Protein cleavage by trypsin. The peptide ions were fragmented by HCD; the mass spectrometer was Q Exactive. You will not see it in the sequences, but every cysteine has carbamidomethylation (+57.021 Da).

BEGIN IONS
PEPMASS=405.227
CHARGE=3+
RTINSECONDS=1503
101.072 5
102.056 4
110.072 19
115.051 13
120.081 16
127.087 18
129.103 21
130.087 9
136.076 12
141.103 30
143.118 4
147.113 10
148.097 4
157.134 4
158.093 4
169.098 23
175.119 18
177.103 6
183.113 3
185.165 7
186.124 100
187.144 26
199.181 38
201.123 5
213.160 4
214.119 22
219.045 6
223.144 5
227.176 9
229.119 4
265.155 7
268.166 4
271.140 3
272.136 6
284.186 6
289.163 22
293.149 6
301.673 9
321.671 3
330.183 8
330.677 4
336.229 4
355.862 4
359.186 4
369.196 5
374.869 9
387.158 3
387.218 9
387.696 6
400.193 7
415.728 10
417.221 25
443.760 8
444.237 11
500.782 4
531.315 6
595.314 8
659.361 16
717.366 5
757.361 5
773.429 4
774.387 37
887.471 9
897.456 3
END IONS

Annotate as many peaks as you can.
175.119  y1 +R
289.163  y2 +N
417.221  y3 +Q
659.361  y4 +K[GG]
330.183  y4(2+)
774.387  y5 +D
387.696  y5(2+)
887.471  y6 +L
444.237  y6(2+)
500.782  y7(2+) +L
214.119  b2 +NV
158.093  y1-17
272.136  y2-17
400.193  y3-17
321.671  y4-17(2+)
757.361  y5-17
186.124  a2
185.165  int. VL-28
199.181  int. LL-28
201.123  int. LD-28
213.160  int. VL
227.176  int. LL
229.119  int. LD
101.072  imm Q

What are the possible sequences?
NVLLDK[GG]QNR (prob. 0.99)

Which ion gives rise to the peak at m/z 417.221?
The peak at m/z 417.221 is the ion y3, which here means the last 3 residues (QNR), charge 1+.

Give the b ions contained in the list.
b2.

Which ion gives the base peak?
The ion at m/z 186.124 is a2, corresponding to the first 2 residues (NV), charge 1+, minus CO.

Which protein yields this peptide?
Dual serine/threonine and tyrosine protein kinase (DSTYK, Q6XUX3), residues 782 to 790.